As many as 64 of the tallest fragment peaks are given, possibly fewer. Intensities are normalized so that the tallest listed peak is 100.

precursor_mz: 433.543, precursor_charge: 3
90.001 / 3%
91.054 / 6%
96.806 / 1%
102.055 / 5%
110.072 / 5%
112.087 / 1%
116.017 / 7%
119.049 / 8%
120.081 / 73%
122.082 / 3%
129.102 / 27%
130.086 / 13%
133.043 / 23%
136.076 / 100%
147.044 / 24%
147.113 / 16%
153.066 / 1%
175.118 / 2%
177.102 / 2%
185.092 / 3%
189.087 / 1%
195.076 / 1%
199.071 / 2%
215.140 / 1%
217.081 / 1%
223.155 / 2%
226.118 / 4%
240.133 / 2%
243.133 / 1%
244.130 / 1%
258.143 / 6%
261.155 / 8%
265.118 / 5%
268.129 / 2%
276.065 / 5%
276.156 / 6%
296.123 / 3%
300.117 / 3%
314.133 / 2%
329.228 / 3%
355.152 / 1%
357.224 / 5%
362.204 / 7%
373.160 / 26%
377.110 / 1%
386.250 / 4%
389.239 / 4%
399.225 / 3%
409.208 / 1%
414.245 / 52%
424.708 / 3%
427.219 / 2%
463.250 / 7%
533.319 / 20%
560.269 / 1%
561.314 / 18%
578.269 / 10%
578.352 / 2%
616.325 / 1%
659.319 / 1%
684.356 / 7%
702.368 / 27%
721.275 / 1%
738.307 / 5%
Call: RSLGFC[Carbamidomethyl]DTTNK
Estimated probability: 99%
Modified residues: carbamidomethylation on C6 | Formula: C53H87N17O19S | Monoisotopic mass: 1297.6085 Da | Intensity explained: 50% | Backbone bonds with an ion: 7 of 10 | Source protein: Complement C1q subcomponent subunit A (C1QA, P02745) | Residues: 185-195 | Measured neutral mass: 1297.607 Da | Order not shown by the fragments: R1-L3, C6-D7
What each peak is:
90.001 / 3% (unassigned)
91.054 / 6% (unassigned)
96.806 / 1% (unassigned)
102.055 / 5% (unassigned)
110.072 / 5% (unassigned)
112.087 / 1% (R-NH3 immonium)
116.017 / 7% (unassigned)
119.049 / 8% (unassigned)
120.081 / 73% (F immonium)
122.082 / 3% (unassigned)
129.102 / 27% (y1-H2O)
130.086 / 13% (y1-NH3)
133.043 / 23% (C(cam) immonium)
136.076 / 100% (unassigned)
147.044 / 24% (unassigned)
147.113 / 16% (y1)
153.066 / 1% (unassigned)
175.118 / 2% (unassigned)
177.102 / 2% (unassigned)
185.092 / 3% (unassigned)
189.087 / 1% (unassigned)
195.076 / 1% (unassigned)
199.071 / 2% (unassigned)
215.140 / 1% (unassigned)
217.081 / 1% (unassigned)
223.155 / 2% (unassigned)
226.118 / 4% (unassigned)
240.133 / 2% (int SLG-H2O)
243.133 / 1% (unassigned)
244.130 / 1% (y2-NH3)
258.143 / 6% (int SLG)
261.155 / 8% (y2)
265.118 / 5% (unassigned)
268.129 / 2% (unassigned)
276.065 / 5% (unassigned)
276.156 / 6% (unassigned)
296.123 / 3% (unassigned)
300.117 / 3% (unassigned)
314.133 / 2% (unassigned)
329.228 / 3% (a3)
355.152 / 1% (unassigned)
357.224 / 5% (b3)
362.204 / 7% (y3)
373.160 / 26% (unassigned)
377.110 / 1% (int C[Carbamidomethyl]DT)
386.250 / 4% (a4)
389.239 / 4% (unassigned)
399.225 / 3% (unassigned)
409.208 / 1% (unassigned)
414.245 / 52% (b4)
424.708 / 3% (unassigned)
427.219 / 2% (unassigned)
463.250 / 7% (y4)
533.319 / 20% (a5)
560.269 / 1% (y5-H2O)
561.314 / 18% (b5)
578.269 / 10% (unassigned)
578.352 / 2% (unassigned)
616.325 / 1% (unassigned)
659.319 / 1% (unassigned)
684.356 / 7% (unassigned)
702.368 / 27% (unassigned)
721.275 / 1% (y6-NH3)
738.307 / 5% (y6)

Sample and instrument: The sample material stems from Homo sapiens. The sample: material: cerebrospinal fluid. Proteins were digested with trypsin. Which instrument? Q Exactive. The software merged each recognised isotope cluster into one peak at charge 1.